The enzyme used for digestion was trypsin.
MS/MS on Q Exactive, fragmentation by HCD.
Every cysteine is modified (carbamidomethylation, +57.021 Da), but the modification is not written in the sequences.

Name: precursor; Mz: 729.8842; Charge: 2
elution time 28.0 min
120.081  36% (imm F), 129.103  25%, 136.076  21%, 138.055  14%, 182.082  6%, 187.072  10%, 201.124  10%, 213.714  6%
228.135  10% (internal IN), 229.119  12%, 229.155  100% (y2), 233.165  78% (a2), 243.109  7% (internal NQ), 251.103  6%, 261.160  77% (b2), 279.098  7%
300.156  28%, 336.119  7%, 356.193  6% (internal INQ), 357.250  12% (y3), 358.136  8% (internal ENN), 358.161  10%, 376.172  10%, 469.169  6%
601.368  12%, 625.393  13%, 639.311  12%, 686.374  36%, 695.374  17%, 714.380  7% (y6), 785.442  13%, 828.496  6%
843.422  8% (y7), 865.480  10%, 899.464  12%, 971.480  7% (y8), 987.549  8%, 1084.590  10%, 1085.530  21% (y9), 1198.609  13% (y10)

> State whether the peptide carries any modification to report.
No modifications to list.

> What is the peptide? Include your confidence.
LFINQENNEKPL
Confidence: very high
Runners-up: -

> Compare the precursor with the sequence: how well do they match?
m/z calculated: 729.8830. Resulting error: +1.6 ppm.